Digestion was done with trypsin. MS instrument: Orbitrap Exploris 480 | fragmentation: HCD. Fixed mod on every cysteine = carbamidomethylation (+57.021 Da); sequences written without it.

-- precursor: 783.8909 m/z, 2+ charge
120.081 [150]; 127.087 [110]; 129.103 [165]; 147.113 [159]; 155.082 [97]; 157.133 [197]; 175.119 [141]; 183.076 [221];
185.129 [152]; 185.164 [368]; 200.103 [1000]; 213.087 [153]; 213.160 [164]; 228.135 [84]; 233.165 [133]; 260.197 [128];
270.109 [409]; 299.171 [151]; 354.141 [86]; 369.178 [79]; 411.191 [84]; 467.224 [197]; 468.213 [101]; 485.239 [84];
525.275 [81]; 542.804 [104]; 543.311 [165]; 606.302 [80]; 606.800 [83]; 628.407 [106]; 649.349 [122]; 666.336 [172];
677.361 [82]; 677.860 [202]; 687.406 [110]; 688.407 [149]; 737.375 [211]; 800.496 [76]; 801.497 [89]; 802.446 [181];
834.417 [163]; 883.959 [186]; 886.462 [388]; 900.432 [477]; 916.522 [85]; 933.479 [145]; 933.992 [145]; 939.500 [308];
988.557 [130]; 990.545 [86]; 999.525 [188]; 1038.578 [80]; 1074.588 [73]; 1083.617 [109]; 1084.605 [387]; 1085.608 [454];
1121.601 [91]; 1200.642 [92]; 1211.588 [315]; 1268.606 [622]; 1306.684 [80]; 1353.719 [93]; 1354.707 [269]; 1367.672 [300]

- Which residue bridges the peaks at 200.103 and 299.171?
  The interval measures 99.068 and matches valine (V), residue mass 99.068.

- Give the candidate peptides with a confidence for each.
  - AQVGPDVYASWFAR: 99%

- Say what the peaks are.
  imm(F) = 120.081; y1 = 175.119; b2-NH3 = 183.076; b2 = 200.103; int. GPD = 270.109; b3 = 299.171; int. VGPD = 369.178; y10²⁺ = 606.302; y10²⁺+i = 606.800; y5 = 666.336; y6 = 737.375; y7 = 900.432; y10 = 1211.588; y11 = 1268.606; y12 = 1367.672

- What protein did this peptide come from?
  Chromosomal replication initiator protein DnaA (dnaA, Q1MMD6, Rhizobium johnstonii), residues 16 to 29; the same sequence is also encoded elsewhere (other genes: 1).

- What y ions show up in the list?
  y1, y5, y6, y7, y10, y11 and y12.

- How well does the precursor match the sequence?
  The theoretical value, m/z 783.8886, yields a relative error of +2.9 ppm.